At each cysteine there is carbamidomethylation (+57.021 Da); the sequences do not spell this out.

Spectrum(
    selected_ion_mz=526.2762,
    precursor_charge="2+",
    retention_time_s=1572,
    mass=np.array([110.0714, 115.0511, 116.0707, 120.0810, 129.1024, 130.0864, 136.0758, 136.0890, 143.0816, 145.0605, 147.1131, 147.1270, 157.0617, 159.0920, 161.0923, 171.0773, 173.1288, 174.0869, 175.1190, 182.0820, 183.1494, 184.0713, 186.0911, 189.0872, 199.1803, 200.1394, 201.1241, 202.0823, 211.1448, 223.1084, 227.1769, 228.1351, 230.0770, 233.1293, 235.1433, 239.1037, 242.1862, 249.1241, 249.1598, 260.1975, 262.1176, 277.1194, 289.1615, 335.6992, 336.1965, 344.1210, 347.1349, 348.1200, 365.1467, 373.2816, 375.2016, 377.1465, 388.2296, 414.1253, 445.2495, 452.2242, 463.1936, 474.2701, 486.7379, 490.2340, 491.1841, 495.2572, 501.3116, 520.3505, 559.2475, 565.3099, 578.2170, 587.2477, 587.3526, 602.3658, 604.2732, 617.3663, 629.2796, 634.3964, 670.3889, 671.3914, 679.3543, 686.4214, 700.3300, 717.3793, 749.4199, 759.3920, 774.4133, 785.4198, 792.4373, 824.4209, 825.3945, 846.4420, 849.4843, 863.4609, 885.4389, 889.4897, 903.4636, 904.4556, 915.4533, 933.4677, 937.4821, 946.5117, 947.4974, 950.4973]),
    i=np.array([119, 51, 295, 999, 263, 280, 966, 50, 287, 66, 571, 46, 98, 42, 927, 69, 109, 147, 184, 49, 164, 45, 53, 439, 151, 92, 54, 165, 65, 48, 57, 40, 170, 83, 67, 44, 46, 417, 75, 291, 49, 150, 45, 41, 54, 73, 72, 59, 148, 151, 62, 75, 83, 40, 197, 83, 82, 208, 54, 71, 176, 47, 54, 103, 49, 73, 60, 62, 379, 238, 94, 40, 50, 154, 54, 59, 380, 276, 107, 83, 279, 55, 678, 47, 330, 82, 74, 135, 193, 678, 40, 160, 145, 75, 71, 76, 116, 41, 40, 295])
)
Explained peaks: 147.1131 = y1 +K, 260.1975 = y2 +L, 373.2816 = y3 +L, 520.3505 = y4 +F, 634.3964 = y5 +N, 749.4199 = y6 +D, 863.4609 = y7 +N, 950.4973 = y8 +S, 189.0872 = b2 +TS, 129.1024 = y1-H2O, 130.0864 = y1-NH3, 242.1862 = y2-H2O, 617.3663 = y5-NH3, 846.4420 = y7-NH3, 933.4677 = y8-NH3, 171.0773 = b2-H2O, 161.0923 = a2, 344.1210 = NDN internal, 375.2016 = NFL internal, 377.1465 = DNF internal, 490.2340 = DNFL internal, 120.0810 = imm(F)
Best match: TSNDNFLLK
Posterior probability: 0.99
Modifications: none | Elemental formula: C46H74N12O16 | Bonds covered: 8 of 8 | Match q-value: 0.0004 | Order taken from the database: none
Likely co-fragmented peptide: YPLNLYNR, charge 2, m/z 526.78; its peaks: 175.1190 = y1, 289.1615 = y2, 452.2242 = y3, 565.3099 = y4, 679.3543 = y5, 792.4373 = y6, 889.4897 = y7

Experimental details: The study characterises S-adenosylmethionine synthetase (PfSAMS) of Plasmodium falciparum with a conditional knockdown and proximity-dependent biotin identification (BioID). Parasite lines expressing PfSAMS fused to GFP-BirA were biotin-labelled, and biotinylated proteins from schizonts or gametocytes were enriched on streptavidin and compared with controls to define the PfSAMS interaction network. Sample details: organism: Plasmodium falciparum; strain: NF54; extract: streptavidin pull-down of biotinylated proteins; method: nanoLC-MS/MS Orbitrap Exploris 480 DDA positive mode. The digesting enzyme was trypsin. Ions fragmented via HCD.